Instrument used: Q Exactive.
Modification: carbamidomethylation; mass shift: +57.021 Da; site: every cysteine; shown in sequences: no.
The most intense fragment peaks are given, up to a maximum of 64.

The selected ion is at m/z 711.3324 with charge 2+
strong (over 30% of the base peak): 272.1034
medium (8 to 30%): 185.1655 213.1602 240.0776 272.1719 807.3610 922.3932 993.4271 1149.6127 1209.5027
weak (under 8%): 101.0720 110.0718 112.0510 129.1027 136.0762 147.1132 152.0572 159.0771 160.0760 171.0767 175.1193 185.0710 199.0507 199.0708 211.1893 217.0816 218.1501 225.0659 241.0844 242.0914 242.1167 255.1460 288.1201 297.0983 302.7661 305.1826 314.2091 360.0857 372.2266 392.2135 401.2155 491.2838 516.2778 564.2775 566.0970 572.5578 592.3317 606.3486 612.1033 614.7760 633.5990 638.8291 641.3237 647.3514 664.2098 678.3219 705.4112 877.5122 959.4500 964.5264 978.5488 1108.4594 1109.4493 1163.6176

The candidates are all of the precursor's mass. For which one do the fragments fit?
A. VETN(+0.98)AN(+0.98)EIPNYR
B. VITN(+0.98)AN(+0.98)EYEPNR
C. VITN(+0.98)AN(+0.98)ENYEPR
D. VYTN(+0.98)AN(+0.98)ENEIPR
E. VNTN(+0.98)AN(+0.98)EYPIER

The answer is C.

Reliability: 99%
Fragment matches:
175.1193: y1
272.1719: y2
401.2155: y3
564.2775: y4
678.3219: y5
807.3610: y6
922.3932: y7
993.4271: y8
1108.4594: y9
1209.5027: y10
213.1602: b2
314.2091: b3
255.1460: y2-17
185.1655: a2
288.1201: int(TN(+0.98)A)
136.0762: Imm-Y
1109.4493: y9 13C